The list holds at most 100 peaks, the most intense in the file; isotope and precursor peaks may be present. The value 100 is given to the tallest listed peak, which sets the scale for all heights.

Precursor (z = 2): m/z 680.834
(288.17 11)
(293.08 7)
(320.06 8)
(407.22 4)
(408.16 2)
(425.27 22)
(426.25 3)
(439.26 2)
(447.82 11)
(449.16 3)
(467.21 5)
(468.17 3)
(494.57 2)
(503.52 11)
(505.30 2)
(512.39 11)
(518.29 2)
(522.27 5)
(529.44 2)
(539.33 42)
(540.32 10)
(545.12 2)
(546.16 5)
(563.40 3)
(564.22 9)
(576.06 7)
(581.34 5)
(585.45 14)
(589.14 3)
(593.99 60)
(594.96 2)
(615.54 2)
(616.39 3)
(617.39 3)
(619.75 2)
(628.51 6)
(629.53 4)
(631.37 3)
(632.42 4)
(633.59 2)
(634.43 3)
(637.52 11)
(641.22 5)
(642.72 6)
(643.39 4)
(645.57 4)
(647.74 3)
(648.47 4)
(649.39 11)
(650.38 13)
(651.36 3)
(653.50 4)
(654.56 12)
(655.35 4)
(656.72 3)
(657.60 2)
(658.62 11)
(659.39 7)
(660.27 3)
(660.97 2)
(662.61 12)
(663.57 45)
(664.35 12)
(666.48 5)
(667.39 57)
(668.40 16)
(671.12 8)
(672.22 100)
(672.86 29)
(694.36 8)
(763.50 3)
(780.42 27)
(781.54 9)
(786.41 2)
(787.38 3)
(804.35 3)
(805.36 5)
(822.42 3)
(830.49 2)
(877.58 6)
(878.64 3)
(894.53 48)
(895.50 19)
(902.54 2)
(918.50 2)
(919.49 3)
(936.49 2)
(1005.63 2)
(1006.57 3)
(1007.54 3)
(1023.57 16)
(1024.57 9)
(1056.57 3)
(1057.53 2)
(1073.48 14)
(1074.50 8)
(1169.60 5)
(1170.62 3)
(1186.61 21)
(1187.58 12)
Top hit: SSYENLQNHIR [99%]
Formula: C57H89N19O20 | Intensity explained: 66% | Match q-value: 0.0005
Fragment matches: y2+ 288.17, b3-H2O+ 320.06, y3-H2O+ 407.22, y3+ 425.27, y3+ isotope 426.25, y7++ 447.82, b4-H2O+ 449.16, b4+ 467.21, y8-H2O++ 503.52, y8++ 512.39, y4-NH3+ 522.27, y4+ 539.33, y4+ isotope 540.32, b5-NH3+ 564.22, b5+ 581.34, y9++ or b10++ 593.99, y10++ 637.52, y5-H2O+ 649.39, y5-NH3+ 650.38, y5-NH3+ isotope 651.36, y5+ 667.39, y5+ isotope 668.40, precursor-H2O++ 672.22, b6+ 694.36, y6+ 780.42, y6+ isotope 781.54, b7-H2O+ 804.35, b7-NH3+ 805.36, b7+ 822.42, y7+ 894.53, y7+ isotope 895.50, b8-H2O+ 918.50, b8-NH3+ 919.49, b8+ 936.49, y8-H2O+ 1005.63, y8+ 1023.57, y8+ isotope 1024.57, b9+ 1073.48, b9+ isotope 1074.50, y9+ or b10+ 1186.61

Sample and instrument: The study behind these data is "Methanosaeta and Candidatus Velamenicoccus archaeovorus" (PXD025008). Recorded for this sample: run type: fraction series; organism: Methanosaeta and Candidatus Velamenicoccus archaeovorus (enrichment culture); material: cells; medium: methanogenic medium with limonene as carbon source; extract: 10 000 S pellet (10kS cells); fraction: gel slice 10. Peptides were produced with trypsin as the protease. Setup: LTQ Orbitrap Velos, CID. Fragment tolerance: 0.5 m/z.